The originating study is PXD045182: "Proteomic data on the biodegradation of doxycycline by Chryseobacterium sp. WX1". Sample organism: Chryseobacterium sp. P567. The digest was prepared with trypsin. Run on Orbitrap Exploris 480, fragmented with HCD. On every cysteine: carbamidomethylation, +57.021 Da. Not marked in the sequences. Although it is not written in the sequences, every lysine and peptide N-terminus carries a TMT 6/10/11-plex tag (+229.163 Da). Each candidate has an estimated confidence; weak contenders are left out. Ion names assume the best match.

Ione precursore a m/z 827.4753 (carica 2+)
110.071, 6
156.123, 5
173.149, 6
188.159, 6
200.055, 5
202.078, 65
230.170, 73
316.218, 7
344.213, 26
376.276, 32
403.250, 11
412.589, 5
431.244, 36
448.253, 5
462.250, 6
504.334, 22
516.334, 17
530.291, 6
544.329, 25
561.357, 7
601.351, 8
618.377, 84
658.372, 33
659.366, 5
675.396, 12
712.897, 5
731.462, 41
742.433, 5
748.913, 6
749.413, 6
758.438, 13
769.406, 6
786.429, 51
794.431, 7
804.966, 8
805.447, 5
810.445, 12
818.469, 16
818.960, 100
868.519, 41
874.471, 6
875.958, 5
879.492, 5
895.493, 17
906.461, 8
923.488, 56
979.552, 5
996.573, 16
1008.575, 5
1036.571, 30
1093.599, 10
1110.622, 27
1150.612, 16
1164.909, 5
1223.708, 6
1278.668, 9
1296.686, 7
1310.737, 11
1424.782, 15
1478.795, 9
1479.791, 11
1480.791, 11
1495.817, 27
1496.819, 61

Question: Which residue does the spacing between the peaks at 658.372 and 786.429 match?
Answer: Gap of 128.057 observed, consistent with residue mass 128.059 for glutamine (Q).

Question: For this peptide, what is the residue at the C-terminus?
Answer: Lysine, K.

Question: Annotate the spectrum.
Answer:
imm. H: 110.071
tag ion: 230.170
a1: 316.218
b1: 344.213
y1: 376.276
a2: 403.250
b2: 431.244
b6++: 462.250
y2: 504.334
a3: 516.334
b3: 544.329
y3-NH3: 601.351
y3: 618.377
b4: 658.372
y4: 731.462
a5: 758.438
b5-NH3: 769.406
b5: 786.429
parent-H2O++: 818.469
parent-NH3++: 818.960
y5: 868.519
a6: 895.493
b6-NH3: 906.461
b6: 923.488
y6-NH3: 979.552
y6: 996.573
a7: 1008.575
b7: 1036.571
y7-NH3: 1093.599
y7: 1110.622
b8: 1150.612
y8: 1223.708
b9: 1278.668
y9: 1310.737

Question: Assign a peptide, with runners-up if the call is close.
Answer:
  NSINQHINQK, probability 0.99